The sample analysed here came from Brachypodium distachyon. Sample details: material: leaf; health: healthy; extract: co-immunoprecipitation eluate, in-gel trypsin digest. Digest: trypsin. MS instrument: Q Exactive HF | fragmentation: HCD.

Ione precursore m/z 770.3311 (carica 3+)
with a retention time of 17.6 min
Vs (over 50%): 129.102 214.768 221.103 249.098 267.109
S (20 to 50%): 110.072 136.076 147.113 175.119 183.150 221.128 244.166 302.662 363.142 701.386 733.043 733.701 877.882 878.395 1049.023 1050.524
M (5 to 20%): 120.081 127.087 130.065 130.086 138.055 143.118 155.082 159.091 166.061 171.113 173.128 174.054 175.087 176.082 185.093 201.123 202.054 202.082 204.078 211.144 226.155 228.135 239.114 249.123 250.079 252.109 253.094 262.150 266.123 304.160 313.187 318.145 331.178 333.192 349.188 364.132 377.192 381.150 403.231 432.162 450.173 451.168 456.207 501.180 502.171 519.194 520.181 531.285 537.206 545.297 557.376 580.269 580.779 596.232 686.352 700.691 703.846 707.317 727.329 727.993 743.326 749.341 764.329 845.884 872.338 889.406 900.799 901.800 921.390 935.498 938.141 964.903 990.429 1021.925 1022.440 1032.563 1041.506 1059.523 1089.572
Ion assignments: 147.113 = y1+ +K, 333.192 = y2+ +W, 580.269 = y8++, 877.882 = y13++, 921.390 = y14++ +S, 964.903 = y15++ +S, 1021.925 = y16++ +N, 267.109 = b2+ +EH, 381.150 = b3+ +N, 872.338 = b8+, 129.102 = y1-H2O+, 130.086 = y1-NH3+, 249.098 = b2-H2O+, 363.142 = b3-H2O+, 364.132 = b3-NH3+, 450.173 = b4-H2O+, 537.206 = b5-H2O+, 239.114 = a2+, 764.329 = precursor-H2O+++, 318.145 = internal PGY, 377.192 = internal GRY, 596.232 = internal PGYYD, 110.072 = imm H, 136.076 = imm Y, 159.091 = imm W
Putative peptide: EHNSSPGYYDGRYW[Dioxidation]TMWK
Estimated confidence: 0.20
Runners-up: EHNSSPGYYDGRYWTM[Dioxidation]WK, 0.20
Too few site-determining ions to place the modification firmly.